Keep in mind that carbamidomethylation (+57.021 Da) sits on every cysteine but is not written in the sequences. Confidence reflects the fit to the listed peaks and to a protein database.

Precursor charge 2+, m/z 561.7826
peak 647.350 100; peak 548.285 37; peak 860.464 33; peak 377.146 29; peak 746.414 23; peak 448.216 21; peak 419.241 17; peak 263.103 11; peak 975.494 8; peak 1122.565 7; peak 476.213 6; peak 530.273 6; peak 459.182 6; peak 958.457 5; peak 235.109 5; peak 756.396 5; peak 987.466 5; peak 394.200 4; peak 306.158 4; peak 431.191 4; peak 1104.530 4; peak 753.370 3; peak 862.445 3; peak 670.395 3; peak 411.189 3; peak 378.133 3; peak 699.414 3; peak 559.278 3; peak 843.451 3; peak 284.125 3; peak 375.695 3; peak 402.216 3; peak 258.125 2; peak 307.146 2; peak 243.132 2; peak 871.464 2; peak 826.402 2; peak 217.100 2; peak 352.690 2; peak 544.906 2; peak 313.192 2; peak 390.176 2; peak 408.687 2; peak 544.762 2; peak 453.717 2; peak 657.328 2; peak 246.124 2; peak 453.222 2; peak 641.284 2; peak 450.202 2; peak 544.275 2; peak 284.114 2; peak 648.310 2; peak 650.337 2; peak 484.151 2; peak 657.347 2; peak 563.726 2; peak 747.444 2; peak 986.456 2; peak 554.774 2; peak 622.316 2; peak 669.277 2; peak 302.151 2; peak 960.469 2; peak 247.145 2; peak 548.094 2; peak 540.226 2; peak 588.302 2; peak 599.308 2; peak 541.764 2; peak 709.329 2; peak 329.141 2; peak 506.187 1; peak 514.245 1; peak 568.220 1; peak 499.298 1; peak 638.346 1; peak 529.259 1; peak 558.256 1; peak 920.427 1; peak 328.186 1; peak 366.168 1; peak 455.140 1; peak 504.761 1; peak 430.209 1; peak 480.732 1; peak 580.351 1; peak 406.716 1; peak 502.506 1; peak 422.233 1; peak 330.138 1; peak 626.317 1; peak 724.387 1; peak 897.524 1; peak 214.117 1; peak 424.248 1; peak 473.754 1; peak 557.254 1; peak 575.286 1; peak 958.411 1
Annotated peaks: 214.117 -> NV internal, 235.109 -> a_2+, 243.132 -> EI internal, 263.103 -> b_2+, 306.158 -> y_2+, 328.186 -> VVE internal, 377.146 -> b_3+, 402.216 -> y_3-NH3+, 419.241 -> y_3+, 448.216 -> a_4+, 459.182 -> b_4-NH3+, 476.213 -> b_4+, 530.273 -> y_4-H2O+, 548.285 -> y_4+, 558.256 -> b_5-NH3+, 575.286 -> b_5+, 647.350 -> y_5+, 746.414 -> y_6+, 843.451 -> y_7-NH3+, 860.464 -> y_7+, 958.457 -> y_8-NH3+, 975.494 -> y_8+, 1122.565 -> p+
Peptide call: FDNVVEIMR (confidence 0.99)
Formula: C49H79N13O15S
Monoisotopic mass: 1121.5539 Da
Share of listed intensity explained: 68%
Cleavages seen: 7 of 8
Taxon: Akkermansia muciniphila
Neutral mass: 1121.551 Da
Residues the ladder does not order: M8-R9

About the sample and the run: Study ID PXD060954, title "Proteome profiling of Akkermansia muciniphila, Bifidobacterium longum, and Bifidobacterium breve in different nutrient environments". Derived from Akkermansia muciniphila ATCC BAA-835. The study asks how glycans shape growth and protein expression of Akkermansia muciniphila, Bifidobacterium breve and Bifidobacterium longum in monoculture and pairwise co-culture. Cultures were grown anaerobically for 24 h in BHI base medium alone or with glucose + N-acetylglucosamine, mucin or arabinoxylan, with three biological replicates each, and analysed by label-free proteomics. Experimental condition: strain: ATCC BAA-835; treatment: monoculture; medium: BHI base medium; material: cell pellet; time: 24 h. Protease used: trypsin. Source instrument: timsTOF Pro.